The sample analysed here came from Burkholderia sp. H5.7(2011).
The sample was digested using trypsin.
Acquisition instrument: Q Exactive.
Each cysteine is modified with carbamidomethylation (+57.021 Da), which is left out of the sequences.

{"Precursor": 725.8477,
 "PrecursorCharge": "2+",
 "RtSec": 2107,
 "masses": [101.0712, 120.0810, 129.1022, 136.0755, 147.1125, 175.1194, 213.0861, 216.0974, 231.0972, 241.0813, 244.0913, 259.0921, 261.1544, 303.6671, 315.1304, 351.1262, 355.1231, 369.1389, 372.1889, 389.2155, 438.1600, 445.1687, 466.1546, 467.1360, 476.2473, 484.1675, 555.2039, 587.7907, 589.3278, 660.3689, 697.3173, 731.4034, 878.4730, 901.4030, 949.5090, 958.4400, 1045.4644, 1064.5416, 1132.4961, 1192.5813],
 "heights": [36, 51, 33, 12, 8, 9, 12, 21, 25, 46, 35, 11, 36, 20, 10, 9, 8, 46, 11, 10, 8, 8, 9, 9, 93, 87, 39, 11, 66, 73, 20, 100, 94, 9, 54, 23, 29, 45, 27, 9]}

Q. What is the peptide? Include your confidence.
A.
1. EEQDAFAALSQNK: secure

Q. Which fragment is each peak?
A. immonium Q 101.0712, immonium F 120.0810, y1-H2O 129.1022, y1 147.1125, int. SQ 216.0974, a2 231.0972, b2-H2O 241.0813, int. QD 244.0913, b2 259.0921, y2 261.1544, int. QDA 315.1304, b3-H2O 369.1389, y3-NH3 372.1889, y3 389.2155, y4 476.2473, b4-H2O 484.1675, b5-H2O 555.2039, y11-H2O++ 587.7907, y5 589.3278, y6 660.3689, y7 731.4034, y8 878.4730, y9 949.5090, b10-NH3 1045.4644, y10 1064.5416, y11 1192.5813

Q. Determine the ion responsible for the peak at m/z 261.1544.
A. m/z 261.1544 corresponds to y2, i.e. the last 2 residues (NK), charge 1+.

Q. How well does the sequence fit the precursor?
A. The m/z should be 725.8441 in theory, so the error is +5.0 ppm.

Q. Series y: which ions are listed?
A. y1, y2, y3, y4, y5, y6, y7, y8, y9, y10 and y11.